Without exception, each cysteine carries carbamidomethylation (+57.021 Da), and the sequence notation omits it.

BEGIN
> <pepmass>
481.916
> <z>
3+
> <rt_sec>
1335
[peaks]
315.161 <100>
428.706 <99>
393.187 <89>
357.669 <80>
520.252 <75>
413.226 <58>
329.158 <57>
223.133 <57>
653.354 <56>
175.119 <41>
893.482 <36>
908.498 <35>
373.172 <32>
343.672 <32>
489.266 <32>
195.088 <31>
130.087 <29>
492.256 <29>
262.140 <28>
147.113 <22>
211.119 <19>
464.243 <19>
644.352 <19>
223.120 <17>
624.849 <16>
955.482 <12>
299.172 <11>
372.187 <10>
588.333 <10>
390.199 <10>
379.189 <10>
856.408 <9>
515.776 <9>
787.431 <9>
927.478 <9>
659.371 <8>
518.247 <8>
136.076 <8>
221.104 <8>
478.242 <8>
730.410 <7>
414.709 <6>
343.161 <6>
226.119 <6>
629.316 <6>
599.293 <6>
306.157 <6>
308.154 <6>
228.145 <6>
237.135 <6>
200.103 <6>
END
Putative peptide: ARYEHGAAVVQDK (99%)
PTMs: none; Chemical formula: C62H98N20O20; Matched intensity: 57%; Bonds covered: 10 of 12; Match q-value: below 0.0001; Precursor neutral mass: 1442.726 Da; Residues whose order the peaks leave open: A1-R2, Y3-E4
Identified fragments: 130.087 y1-NH3, 136.076 imm. Y, 147.113 y1, 195.088 HG internal, 200.103 GAA internal, 211.119 b2-NH3, 228.145 b2, 262.140 y2, 299.172 GAAV internal, 329.158 b5(2+), 343.161 VQD internal, 357.669 b6(2+), 372.187 y3-H2O, 373.172 y3-NH3, 390.199 y3, 393.187 b7(2+), 428.706 b8(2+), 478.242 b9(2+), 489.266 y4, 492.256 a4, 520.252 b4, 588.333 y5, 659.371 y6, 730.410 y7, 787.431 y8, 856.408 b8, 927.478 a9, 955.482 b9

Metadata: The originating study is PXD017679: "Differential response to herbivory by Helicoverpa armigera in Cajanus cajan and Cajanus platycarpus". In terms of species, the sample is from Cajanus cajan. Leaf proteomes of pod borer susceptible Cajanus cajan and resistant wild relative Cajanus platycarpus are compared after Helicoverpa armigera herbivory. The design likely includes control and herbivore-fed leaves at time points such as 96 h. Conditions of this sample: material: leaf. The proteins had been digested by trypsin. The spectra were recorded on Q Exactive HF.